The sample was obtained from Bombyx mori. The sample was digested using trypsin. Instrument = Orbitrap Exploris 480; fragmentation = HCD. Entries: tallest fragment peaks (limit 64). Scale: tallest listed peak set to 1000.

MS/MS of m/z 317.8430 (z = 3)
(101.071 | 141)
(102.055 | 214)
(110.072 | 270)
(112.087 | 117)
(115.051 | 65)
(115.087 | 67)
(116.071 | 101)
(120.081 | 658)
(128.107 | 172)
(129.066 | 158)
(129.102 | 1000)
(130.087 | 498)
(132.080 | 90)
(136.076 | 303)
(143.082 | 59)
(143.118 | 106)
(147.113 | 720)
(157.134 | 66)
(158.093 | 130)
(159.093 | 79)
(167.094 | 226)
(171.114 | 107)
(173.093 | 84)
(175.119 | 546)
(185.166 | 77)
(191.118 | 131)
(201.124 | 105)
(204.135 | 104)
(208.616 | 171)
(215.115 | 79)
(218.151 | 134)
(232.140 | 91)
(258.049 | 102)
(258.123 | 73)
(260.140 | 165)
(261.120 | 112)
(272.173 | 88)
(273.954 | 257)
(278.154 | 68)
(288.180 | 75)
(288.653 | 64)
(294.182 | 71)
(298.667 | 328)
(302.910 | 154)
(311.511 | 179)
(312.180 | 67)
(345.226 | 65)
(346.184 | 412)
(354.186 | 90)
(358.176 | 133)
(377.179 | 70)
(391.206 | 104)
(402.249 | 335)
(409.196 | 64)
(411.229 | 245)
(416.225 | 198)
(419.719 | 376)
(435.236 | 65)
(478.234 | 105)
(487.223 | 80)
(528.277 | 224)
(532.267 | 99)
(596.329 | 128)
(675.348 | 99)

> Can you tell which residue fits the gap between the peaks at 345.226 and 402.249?
With a residue mass of 57.021, glycine (G) matches the gap of 57.023.

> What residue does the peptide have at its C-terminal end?
R, arginine.

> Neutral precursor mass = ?
Result 950.507 Da; calc: (m/z − 1.00728) × 3.

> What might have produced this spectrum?
  LGGQH(+57.02)GIGR (0.90)

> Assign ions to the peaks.
- 175.119: y1
- 232.140: y2
- 345.226: y3
- 402.249: y4
- 596.329: y5
- 298.667: y5 2+
- 391.206: y7 2+
- 419.719: y8 2+
- 171.114: b2
- 158.093: y1-NH3
- 215.115: y2-NH3
- 354.186: y6-NH3 2+
- 532.267: b5-H2O
- 143.118: a2
- 101.071: imm(Q)
- 110.072: imm(H)
- 112.087: imm(R-NH3)

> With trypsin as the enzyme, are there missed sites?
No missed sites.